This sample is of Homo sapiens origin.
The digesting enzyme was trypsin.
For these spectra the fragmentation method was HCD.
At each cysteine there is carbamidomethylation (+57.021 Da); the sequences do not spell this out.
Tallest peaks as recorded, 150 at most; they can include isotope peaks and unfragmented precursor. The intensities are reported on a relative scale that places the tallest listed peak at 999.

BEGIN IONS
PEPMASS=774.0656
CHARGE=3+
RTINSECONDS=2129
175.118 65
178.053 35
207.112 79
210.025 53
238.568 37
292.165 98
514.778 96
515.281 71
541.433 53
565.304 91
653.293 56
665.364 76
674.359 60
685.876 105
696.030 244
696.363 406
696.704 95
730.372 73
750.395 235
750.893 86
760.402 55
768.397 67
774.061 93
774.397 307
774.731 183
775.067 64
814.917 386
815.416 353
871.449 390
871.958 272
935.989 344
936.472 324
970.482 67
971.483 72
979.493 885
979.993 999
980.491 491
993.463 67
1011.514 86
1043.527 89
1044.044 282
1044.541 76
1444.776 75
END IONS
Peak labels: y1 +R 175.118, y9²⁺ 514.778, y10²⁺ +T 565.304, y12²⁺ +QL 685.876, y13²⁺ +E 750.395, y14²⁺ +E 814.917, y15²⁺ +L 871.449, y16²⁺ +E 935.989, y17²⁺ +S 979.493, y18²⁺ +K 1043.527, y18³⁺ 696.030, y9-NH3 1011.514, y17-H2O²⁺ 970.482, b6-H2O 674.359, a2 207.112, prec-NH3³⁺ 768.397, prec³⁺ 774.061, YK internal 292.165, y9²⁺ isotope 515.281, y18³⁺ isotope 696.363, y13²⁺ isotope 750.893, y14²⁺ isotope 815.416, y15²⁺ isotope 871.958, y17²⁺ isotope 979.993, y17²⁺ 2nd isotope 980.491
Shortlist:
* AYKSELEEQLTPVAEETRAR (99%)
Theoretical neutral mass: 2319.1707 Da | Error: +1.9 ppm | Share of listed intensity explained: 76% | Bonds covered: 10 of 19 | From protein: Apolipoprotein E (APOE, P02649) | Position in protein: 91-110 | Taxon: Homo sapiens | Observed mass: 2319.175 Da | Stretches of unproven order: A1-Y2, Q9-L10, P12-A19